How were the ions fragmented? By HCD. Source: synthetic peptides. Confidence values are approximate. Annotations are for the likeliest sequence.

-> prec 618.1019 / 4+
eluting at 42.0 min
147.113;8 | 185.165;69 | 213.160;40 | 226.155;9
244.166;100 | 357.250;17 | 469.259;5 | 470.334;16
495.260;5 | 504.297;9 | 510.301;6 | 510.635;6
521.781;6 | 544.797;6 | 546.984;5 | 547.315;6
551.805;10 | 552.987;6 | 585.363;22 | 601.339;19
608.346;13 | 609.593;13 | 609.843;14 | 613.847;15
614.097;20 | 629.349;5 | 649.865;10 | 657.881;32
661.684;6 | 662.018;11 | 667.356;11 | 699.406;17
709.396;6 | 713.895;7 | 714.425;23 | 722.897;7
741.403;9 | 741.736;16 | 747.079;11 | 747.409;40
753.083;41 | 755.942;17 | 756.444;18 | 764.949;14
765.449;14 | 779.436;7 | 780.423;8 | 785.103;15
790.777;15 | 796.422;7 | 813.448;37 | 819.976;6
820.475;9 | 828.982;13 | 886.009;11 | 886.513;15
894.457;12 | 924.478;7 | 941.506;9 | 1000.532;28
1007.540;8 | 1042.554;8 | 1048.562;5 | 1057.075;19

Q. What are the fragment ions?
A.
147.113 → y1
244.166 → y2
357.250 → y3
470.334 → y4
585.363 → y5
699.406 → y6
813.448 → y7
941.506 → y8
1042.554 → y9
521.781 → y9^2+
886.513 → y15^2+
753.083 → y19^3+
790.777 → y20^3+
213.160 → b2
544.797 → b9^2+
601.339 → b10^2+
657.881 → b11^2+
714.425 → b12^2+
764.949 → b13^2+
510.301 → b13^3+
828.982 → b14^2+
552.987 → b14^3+
1000.532 → b17^2+
667.356 → b17^3+
1057.075 → b18^2+
226.155 → y2-H2O
796.422 → y7-NH3
924.478 → y8-NH3
755.942 → b13-H2O^2+
819.976 → b14-H2O^2+
1048.562 → b18-NH3^2+
185.165 → a2
613.847 → p-NH3^4+
510.635 → b13^3+ isotope
614.097 → p-NH3^4+ isotope
756.444 → b13-H2O^2+ isotope
765.449 → b13^2+ isotope
820.475 → b14-H2O^2+ isotope

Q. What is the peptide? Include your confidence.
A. VLNEEIPRHLLLTQNNDIIPK
Reliability: 99%
Other contenders: -

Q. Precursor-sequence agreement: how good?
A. The deviation from the calculated m/z of 618.1011 is +1.4 ppm.

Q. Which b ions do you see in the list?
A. b2, b9, b10, b11, b12, b13, b14, b17 and b18.